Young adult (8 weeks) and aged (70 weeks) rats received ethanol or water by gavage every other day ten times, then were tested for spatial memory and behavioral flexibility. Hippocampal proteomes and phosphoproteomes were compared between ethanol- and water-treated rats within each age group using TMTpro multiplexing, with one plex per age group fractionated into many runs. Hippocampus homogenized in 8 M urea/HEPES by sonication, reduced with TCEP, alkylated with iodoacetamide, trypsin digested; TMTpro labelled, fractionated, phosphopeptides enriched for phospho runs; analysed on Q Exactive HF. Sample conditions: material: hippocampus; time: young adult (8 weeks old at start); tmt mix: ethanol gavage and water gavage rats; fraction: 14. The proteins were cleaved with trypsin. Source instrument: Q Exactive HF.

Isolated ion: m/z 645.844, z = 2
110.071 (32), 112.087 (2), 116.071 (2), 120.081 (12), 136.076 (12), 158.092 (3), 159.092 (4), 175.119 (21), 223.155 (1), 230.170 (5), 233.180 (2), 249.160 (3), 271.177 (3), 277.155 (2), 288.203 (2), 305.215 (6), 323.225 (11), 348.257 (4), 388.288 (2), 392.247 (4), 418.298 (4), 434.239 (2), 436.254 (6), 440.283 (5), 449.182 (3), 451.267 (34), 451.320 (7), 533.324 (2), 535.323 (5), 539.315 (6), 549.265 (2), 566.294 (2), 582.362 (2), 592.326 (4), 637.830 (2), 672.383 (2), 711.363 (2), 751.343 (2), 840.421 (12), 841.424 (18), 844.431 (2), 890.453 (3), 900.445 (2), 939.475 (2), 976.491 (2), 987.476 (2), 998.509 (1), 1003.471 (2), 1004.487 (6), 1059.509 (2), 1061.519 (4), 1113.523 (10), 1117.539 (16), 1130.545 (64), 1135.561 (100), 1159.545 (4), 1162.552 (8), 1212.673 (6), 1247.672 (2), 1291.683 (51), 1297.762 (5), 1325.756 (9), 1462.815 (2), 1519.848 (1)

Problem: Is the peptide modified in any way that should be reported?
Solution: Yes. Modification list: a TMTpro tag on the N-terminus.

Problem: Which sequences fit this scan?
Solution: [+304.2071]-SFWDYIR
Probability correct: 99%

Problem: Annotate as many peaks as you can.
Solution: 112.087 (immonium R-NH3), 120.081 (immonium F), 136.076 (immonium Y), 158.092 (y1-NH3), 159.092 (immonium W), 175.119 (y1), 271.177 (y2-NH3), 288.203 (y2), 305.215 (intact tag), 392.247 (b1), 434.239 (y3-NH3), 449.182 (internal FWD), 451.267 (y3), 539.315 (b2), 549.265 (y4-NH3), 566.294 (y4), 840.421 (b4)

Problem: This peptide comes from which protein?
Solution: RUN domain-containing protein 3B (Rundc3b, Q3B7K9), residues 88 to 94.